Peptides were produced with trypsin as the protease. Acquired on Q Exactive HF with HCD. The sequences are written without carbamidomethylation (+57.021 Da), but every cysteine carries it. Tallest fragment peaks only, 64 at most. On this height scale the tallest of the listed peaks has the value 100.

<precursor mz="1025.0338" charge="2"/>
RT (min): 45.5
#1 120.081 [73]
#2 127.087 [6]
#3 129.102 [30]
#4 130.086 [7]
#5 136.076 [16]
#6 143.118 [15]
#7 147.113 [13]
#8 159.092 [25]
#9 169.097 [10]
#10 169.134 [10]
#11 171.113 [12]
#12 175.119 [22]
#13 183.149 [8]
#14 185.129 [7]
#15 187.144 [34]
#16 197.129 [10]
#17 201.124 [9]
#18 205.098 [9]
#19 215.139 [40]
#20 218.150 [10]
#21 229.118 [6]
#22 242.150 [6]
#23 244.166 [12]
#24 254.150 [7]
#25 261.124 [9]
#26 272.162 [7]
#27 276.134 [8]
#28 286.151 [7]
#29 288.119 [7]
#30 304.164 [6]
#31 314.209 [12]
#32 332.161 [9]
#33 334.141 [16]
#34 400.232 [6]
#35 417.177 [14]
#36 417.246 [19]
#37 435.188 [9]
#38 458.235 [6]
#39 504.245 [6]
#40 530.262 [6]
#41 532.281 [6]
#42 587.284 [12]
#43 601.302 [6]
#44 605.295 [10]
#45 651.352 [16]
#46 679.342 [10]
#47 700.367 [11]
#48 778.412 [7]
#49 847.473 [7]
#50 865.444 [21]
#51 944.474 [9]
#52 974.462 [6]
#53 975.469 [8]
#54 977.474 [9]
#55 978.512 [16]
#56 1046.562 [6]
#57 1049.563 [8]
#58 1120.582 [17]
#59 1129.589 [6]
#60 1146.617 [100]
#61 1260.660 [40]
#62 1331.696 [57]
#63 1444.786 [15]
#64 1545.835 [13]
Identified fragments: 175.119 [y1 +R]; 304.164 [y2 +E]; 417.246 [y3 +I]; 679.342 [y5 +FD]; 778.412 [y6 +V]; 865.444 [y7 +S]; 1049.563 [y9 +AL]; 1146.617 [y10 +P]; 1260.660 [y11 +N]; 1331.696 [y12 +A]; 1444.786 [y13 +I]; 1545.835 [y14 +T]; 171.113 [b2 +AV]; 504.245 [b5 +FGE]; 605.295 [b6 +T]; 286.151 [y2-H2O]; 1129.589 [y10-NH3]; 587.284 [b6-H2O]; 700.367 [b7-H2O]; 143.118 [a2]; 169.097 [PA internal]; 185.129 [IA internal]; 187.144 [TI-CO internal]; 197.129 [TI-H2O internal]; 201.124 [LS internal]; 205.098 [FG internal]; 215.139 [TI internal]; 229.118 [DI internal]; 254.150 [ALS-H2O internal]; 272.162 [ALS internal]; 288.119 [GET internal]; 334.141 [FGE internal]; 435.188 [FGET internal]; 120.081 [imm F]
Candidate peptides:
1. AVFGETIANPALSVFDIER (confidence 99%)
PTMs: none
Elemental formula: C93H145N23O29
Theoretical neutral mass: 2048.0579 Da
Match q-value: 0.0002
Precursor neutral mass: 2048.053 Da